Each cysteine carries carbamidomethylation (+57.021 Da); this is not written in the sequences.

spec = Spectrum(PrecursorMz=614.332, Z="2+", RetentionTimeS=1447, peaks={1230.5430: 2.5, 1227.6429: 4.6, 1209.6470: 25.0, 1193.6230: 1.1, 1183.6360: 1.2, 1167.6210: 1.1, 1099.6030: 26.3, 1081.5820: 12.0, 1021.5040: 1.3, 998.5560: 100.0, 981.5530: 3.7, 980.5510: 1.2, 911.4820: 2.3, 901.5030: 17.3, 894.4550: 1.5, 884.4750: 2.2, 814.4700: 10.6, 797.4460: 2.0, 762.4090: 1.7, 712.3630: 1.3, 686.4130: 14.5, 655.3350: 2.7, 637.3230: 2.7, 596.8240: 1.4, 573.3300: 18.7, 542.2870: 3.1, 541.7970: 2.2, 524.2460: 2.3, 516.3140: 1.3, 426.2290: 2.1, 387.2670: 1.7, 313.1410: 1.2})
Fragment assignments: 387.2670 y(3) +VLR, 516.3140 y(4) +E, 573.3300 y(5) +G, 686.4130 y(6) +I, 814.4700 y(7) +Q, 901.5030 y(8) +S, 998.5560 y(9) +P, 1099.6030 y(10) +T, 655.3350 b(7), 712.3630 b(8) +G, 797.4460 y(7)-NH3, 884.4750 y(8)-NH3, 980.5510 y(9)-H2O, 1081.5820 y(10)-H2O, 541.7970 y(10)-NH3^2+, 524.2460 b(6)-H2O, 637.3230 b(7)-H2O, 426.2290 internal PSQI
Candidate: GATPSQIGEVLR
Posterior probability: 99%
Runners-up: n/a
Modifications: none
Elemental formula: C52H90N16O18
Monoisotopic mass: 1226.6619 Da
Share of listed intensity explained: 81%
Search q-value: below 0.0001
Measured neutral mass: 1226.649 Da
Order not fixed by the main ion series: G1-A2, V10-R12

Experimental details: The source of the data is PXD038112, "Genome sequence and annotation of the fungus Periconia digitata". In terms of species, the sample is from Periconia digitata. Recorded for this sample: strain: Y3 (CNCM I-4278); material: mycelium. For digestion, trypsin was used. MS/MS acquired on timsTOF Pro.